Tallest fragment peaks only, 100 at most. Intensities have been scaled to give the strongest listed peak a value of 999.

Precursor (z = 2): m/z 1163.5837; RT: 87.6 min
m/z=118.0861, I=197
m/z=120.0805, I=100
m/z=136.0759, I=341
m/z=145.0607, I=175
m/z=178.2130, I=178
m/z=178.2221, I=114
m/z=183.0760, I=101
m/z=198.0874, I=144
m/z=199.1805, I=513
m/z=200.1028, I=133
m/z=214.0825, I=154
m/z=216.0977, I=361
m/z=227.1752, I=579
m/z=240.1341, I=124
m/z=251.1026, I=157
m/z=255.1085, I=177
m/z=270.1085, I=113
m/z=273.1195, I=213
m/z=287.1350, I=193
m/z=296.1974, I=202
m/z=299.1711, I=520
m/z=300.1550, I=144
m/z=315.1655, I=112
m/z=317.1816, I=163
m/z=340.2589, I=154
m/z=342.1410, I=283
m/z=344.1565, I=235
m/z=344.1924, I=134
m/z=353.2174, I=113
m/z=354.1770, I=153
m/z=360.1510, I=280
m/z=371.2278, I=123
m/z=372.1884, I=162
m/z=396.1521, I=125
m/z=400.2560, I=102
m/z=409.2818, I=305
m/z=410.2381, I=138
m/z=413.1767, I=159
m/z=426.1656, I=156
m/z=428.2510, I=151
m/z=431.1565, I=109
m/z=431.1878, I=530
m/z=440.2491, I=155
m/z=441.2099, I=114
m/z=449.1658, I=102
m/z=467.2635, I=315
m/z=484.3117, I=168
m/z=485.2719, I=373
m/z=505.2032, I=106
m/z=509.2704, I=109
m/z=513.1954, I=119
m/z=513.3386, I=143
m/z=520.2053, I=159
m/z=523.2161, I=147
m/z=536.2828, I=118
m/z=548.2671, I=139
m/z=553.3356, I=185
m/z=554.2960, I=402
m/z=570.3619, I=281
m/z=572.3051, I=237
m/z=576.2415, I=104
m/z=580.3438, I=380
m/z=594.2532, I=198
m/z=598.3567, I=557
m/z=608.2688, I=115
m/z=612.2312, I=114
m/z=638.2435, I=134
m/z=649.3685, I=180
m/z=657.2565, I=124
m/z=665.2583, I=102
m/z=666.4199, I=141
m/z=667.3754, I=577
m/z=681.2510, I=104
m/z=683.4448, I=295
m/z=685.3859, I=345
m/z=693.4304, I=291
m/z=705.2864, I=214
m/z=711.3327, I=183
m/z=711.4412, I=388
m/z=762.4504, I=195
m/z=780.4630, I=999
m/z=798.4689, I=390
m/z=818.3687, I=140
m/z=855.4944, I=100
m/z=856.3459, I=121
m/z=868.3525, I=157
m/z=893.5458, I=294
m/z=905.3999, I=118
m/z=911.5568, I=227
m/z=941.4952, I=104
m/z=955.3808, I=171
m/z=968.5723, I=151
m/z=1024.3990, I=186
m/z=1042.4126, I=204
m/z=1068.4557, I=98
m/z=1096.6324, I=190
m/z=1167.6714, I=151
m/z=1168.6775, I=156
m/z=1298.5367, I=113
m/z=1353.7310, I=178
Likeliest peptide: LILGSGGLSIGQAGEFDYSGSQAV
Estimated confidence: very strong, 99%
Lower-ranked matches: none
Chemical formula: C102H160N26O36; Matched intensity: 47%; Bond coverage: 15 of 23; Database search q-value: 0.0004; From protein: Carbamoyl-phosphate synthase [ammonia], mitochondrial (CPS1, P31327); Species: Homo sapiens; Neutral mass: 2325.153 Da; Residues whose order the peaks leave open: G4-S5, G14-E15, F16-D17, S19-S21, Q22-A23
Peaks accounted for:
- y1, 118.0861
- immonium F, 120.0805
- immonium Y, 136.0759
- a2, 199.1805
- b2, 227.1752
- internal GSQ-H2O, 255.1085
- internal GSQ, 273.1195
- internal SQA, 287.1350
- y3-H2O, 299.1711
- y3-NH3, 300.1550
- internal LGSG, 315.1655
- y3, 317.1816
- b3, 340.2589
- internal GSQA, 344.1565
- internal SGSQ, 360.1510
- internal ILGS, 371.2278
- internal FDY, 426.1656
- internal GEFD, 449.1658
- b5, 484.3117
- internal FDYS, 513.1954
- y6, 548.2671
- a7, 570.3619
- b7-H2O, 580.3438
- b7, 598.3567
- a8, 683.4448
- b8-H2O, 693.4304
- y7, 711.3327
- b8, 711.4412
- b9-H2O, 780.4630
- b9, 798.4689
- b10-H2O, 893.5458
- b10, 911.5568
- b11, 968.5723
- b12, 1096.6324
- b13, 1167.6714
- b13 isotope, 1168.6775
- b15, 1353.7310

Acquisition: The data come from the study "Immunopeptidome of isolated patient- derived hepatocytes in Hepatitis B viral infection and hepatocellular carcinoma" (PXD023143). organism=Homo sapiens. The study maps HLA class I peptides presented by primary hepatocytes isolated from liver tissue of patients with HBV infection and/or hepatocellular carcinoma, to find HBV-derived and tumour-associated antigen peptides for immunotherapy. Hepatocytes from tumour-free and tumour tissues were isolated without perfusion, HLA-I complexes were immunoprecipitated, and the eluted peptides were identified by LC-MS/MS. The sample: extract: HLA-I bound peptides (immunoprecipitation). Digestion protocol: none (no protease). Instrument: Orbitrap Fusion Lumos; fragmentation: HCD.